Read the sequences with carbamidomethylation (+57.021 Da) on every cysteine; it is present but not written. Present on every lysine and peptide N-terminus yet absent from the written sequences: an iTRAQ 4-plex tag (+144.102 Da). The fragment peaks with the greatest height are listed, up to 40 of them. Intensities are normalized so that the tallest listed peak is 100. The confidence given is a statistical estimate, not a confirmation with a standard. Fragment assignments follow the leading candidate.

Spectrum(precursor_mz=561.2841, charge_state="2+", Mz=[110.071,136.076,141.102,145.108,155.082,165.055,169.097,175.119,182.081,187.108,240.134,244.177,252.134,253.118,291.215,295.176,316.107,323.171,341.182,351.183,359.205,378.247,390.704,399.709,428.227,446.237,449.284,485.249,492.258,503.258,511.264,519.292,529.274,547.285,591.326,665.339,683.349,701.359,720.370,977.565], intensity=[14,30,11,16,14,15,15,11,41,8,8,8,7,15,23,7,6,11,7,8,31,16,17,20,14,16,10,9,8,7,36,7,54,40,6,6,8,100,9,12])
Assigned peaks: y1 (182.081); y2 (253.118); b1 (244.177); b2 (359.205); b3 (446.237); b4 (547.285); b6 (701.359); b3-18 (428.227); b4-18 (529.274); b6-18 (683.349); a4 (519.292); internal PA-28 (141.102); internal PG (155.082); internal PA (169.097); internal PAA (240.134); internal PGP (252.134); internal PGPA (323.171); imm. Y (136.076); intact tag (145.108)
Proposed sequence: VDSTPGPAAY (prob. 0.99)
Modified residues: only the fixed ones
Monoisotopic mass: 1120.5522 Da
Mass error: +1.3 ppm
Bonds covered: 7 of 9
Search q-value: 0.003
Cleavage: one end was not made by the enzyme
Order taken from the database: P5-G6, P7-A8

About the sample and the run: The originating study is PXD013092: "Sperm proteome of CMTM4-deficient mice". The sample was sourced from Mus musculus. Experimental condition: material: sperm; itraq mix: Cmtm4 knockout and wild type. For digestion, trypsin was used. Acquisition instrument: Q Exactive.